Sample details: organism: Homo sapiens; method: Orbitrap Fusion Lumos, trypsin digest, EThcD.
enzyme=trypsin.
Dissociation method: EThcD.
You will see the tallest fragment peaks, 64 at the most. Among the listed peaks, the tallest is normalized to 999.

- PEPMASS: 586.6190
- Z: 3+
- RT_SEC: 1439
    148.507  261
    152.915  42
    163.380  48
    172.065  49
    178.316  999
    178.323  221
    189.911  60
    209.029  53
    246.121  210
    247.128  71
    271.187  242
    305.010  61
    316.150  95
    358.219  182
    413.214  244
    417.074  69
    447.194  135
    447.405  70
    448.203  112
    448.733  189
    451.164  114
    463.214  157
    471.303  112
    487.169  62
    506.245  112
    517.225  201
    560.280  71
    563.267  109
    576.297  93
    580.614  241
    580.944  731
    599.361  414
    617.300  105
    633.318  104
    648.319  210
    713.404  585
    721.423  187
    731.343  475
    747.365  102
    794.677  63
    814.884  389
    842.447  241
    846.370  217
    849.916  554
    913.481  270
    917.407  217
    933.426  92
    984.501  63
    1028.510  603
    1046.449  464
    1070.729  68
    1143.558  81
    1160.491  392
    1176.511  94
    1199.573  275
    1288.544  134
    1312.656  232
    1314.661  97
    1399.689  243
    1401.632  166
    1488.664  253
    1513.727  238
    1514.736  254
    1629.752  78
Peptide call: RPSIQNEADNGLSNDK
Match confidence: secure, 99%
Modifications: none
Calculated mass: 1756.8340 Da
Bonds covered: 14 of 15
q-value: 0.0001
Observed mass: 1756.835 Da
Order not shown by the fragments: R1-P2
Identified fragments: 246.121 z(2), 247.128 z(2)+H, 271.187 c(2), 358.219 c(3), 413.214 b(7)^2, 447.194 z(4), 448.203 z(4)+H, 448.733 b(8)^2, 463.214 y(4), 471.303 c(4), 506.245 b(9)^2, 560.280 z(5), 563.267 b(10)^2, 576.297 y(5), 580.614 p-H2O^3, 580.944 p-NH3^3, 599.361 c(5), 617.300 z(6), 633.318 y(6), 648.319 b(12)^2, 713.404 c(6), 731.343 z(7), 747.365 y(7), 814.884 c(15)^2, 842.447 c(7), 846.370 z(8), 913.481 c(8), 917.407 z(9), 933.426 y(9), 1028.510 c(9), 1046.449 z(10), 1160.491 z(11), 1176.511 y(11), 1199.573 c(11), 1288.544 z(12), 1312.656 c(12), 1399.689 c(13), 1401.632 z(13), 1488.664 z(14), 1513.727 c(14), 1514.736 c(14) iso1